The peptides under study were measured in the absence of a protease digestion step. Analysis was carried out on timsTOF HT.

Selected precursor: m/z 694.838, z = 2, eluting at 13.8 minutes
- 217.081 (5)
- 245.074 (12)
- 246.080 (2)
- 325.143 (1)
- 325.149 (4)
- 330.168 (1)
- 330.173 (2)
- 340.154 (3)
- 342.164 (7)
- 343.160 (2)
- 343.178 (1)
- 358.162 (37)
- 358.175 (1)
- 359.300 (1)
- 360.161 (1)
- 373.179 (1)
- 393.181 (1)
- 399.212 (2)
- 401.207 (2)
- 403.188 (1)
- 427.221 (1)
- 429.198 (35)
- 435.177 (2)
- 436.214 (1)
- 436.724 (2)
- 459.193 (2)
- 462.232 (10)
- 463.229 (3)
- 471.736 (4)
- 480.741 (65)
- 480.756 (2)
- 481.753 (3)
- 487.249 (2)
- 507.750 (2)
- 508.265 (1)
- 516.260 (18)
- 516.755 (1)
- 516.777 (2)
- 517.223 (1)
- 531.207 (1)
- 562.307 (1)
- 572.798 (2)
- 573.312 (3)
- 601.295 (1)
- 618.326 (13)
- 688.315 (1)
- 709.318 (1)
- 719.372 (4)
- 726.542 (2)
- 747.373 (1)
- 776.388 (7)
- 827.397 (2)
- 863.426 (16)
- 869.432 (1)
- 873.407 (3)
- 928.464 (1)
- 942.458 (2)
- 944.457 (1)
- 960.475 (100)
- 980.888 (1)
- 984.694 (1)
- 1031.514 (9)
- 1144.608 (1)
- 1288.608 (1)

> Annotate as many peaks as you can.
y4 = 462.232 | y6 +GV = 618.326 | y7 +T = 719.372 | y8 +G = 776.388 | y9 +S = 863.426 | y10 +P = 960.475 | y10^2 = 480.741 | y11 +A = 1031.514 | y11^2 = 516.260 | y12 +L = 1144.608 | y12^2 = 572.798 | b2 +DE = 245.074 | b3 +L = 358.162 | b4 +A = 429.198 | y3-NH3 = 358.175 | y6-NH3 = 601.295 | y10-H2O = 942.458 | y10-H2O^2 = 471.736 | y11-NH3^2 = 507.750 | b3-H2O = 340.154 | a2 = 217.081 | a3 = 330.168 | internal PSGT = 343.160

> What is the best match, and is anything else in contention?
#1 DELAPSGTGVSREA	0.99